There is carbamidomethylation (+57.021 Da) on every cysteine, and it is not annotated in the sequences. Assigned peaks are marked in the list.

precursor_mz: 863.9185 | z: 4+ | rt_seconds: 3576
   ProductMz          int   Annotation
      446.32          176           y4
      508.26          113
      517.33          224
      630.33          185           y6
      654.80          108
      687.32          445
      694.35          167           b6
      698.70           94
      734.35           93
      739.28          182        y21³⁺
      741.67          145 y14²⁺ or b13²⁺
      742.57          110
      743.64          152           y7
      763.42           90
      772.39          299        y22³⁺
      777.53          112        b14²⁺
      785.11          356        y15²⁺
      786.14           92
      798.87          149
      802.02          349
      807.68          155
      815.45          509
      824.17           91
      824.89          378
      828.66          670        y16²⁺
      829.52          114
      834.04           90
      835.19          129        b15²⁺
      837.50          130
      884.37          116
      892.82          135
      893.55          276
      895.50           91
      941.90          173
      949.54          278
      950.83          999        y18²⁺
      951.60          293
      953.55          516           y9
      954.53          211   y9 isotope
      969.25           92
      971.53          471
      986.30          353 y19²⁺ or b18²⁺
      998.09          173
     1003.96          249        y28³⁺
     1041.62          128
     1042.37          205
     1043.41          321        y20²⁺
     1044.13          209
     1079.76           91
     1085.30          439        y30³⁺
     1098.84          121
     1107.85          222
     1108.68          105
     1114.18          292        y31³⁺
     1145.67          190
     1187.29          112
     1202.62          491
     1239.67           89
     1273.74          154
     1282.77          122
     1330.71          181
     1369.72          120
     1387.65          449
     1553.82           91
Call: ISENYSDKSDVEN(deam)ADESSSSILKPLISPAAER, probability 0.55; or ISEN(deam)YSDKSDVENADESSSSILKPLISPAAER, probability 0.25
Localization is not certain.
Precursor neutral mass: 3451.645 Da

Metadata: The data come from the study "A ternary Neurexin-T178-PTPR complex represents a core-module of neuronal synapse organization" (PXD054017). Species in the dataset: Mus musculus and Rattus norvegicus. Peptides were generated by digestion with trypsin. Fragment ions were generated by CID. Fragments were measured at unit resolution, so match them within 0.5 m/z.